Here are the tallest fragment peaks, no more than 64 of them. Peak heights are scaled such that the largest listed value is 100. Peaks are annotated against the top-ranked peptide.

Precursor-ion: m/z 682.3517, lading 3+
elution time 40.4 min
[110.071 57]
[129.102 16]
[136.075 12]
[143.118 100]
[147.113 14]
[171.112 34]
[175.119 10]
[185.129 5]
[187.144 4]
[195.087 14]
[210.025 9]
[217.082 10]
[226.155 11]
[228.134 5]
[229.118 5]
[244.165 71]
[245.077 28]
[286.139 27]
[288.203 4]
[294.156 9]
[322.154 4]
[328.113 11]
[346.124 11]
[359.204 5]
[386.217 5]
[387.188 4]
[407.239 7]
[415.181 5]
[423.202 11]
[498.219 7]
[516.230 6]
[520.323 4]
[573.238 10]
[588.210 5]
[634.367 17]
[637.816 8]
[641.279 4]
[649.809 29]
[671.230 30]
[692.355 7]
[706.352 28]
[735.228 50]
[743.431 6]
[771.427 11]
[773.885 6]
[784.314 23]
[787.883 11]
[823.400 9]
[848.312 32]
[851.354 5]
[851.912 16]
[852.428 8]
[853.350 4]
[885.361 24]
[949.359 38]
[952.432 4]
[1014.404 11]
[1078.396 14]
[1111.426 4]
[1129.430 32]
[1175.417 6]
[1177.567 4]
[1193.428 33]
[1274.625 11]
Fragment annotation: 147.113: y(1), 244.165: y(2), 1177.567: y(11), 1274.625: y(12), 637.816: y(12)++, 195.087: b(2), 294.156: b(3), 407.239: b(4), 520.323: b(5), 634.367: b(6), 771.427: b(7), 386.217: b(7)++, 649.809: b(12)++, 706.352: b(13)++, 787.883: b(14)++, 823.400: b(15)++, 851.912: b(16)++, 129.102: y(1)-H2O, 226.155: y(2)-H2O, 743.431: a(7), 228.134: internal AGV, 415.181: internal GEDL, 641.279: internal PEGEDL, 110.071: imm. H, 136.075: imm. Y
Proposed peptide: HGVIINHPEGEDLYAGVPK
Confidence: near certain
Elemental formula: C92H141N25O28 | Monoisotopic mass: 2044.0378 Da | Mass error: -2.2 ppm | Explained intensity: 38% | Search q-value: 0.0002 | Precursor neutral mass: 2044.033 Da | Order not fixed by the main ion series: H1-G2, E9-D12

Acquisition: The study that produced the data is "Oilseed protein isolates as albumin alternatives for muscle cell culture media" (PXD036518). Digestion: trypsin. The instrument was Orbitrap Exploris 480, and the fragmentation method was HCD.